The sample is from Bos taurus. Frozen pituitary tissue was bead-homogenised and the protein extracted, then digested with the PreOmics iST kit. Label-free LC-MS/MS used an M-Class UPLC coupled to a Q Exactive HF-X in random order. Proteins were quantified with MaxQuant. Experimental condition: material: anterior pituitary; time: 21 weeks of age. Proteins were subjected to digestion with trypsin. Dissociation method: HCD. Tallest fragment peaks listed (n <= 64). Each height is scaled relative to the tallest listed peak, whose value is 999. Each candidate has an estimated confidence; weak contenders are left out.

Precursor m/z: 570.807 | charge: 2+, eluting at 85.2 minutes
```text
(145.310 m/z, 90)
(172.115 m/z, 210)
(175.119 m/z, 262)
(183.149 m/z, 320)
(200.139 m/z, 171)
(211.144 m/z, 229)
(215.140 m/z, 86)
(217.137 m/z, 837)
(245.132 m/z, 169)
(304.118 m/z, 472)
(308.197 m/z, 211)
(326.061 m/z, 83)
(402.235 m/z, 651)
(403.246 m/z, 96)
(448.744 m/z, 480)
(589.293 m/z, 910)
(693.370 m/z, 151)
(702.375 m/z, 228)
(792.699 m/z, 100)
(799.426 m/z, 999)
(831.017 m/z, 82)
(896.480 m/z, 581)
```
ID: MLPPLPMWR, 99%
Calculated monoisotopic mass: 1139.5984 Da
Matched intensity: 70%
Order taken from the database: M1-L2, P6-W8
Peak assignments: 175.119 y_1 | 183.149 int. LP-CO | 211.144 int. LP | 217.137 a_2 | 245.132 b_2 | 308.197 int. LPP | 448.744 y_7++ | 589.293 y_4 | 702.375 y_5 | 799.426 y_6 | 896.480 y_7